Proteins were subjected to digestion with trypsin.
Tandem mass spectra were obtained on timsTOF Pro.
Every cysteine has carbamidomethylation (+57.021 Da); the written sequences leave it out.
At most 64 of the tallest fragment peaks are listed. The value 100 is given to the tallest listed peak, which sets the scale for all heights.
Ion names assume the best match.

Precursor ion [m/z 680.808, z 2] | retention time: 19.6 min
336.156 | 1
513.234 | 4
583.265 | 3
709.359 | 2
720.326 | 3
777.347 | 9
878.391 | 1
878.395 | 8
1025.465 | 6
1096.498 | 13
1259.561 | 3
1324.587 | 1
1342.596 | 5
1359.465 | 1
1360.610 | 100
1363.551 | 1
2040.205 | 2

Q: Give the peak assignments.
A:
336.16,b3
513.23,y8^2+
583.27,y4
720.33,y5
777.35,y6
878.40,y7
1025.47,y8
1096.50,y9
1259.56,y10
1360.61,p

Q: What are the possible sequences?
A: TYAFTGHNYMR - very strong, 99%

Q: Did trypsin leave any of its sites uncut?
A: No site was missed.

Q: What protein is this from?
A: Hemopexin (hpxb, A0A8C7SZC7, Oncorhynchus mykiss), residues 272 to 282.

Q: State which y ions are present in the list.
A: y4, y5, y6, y7, y8, y9 and y10.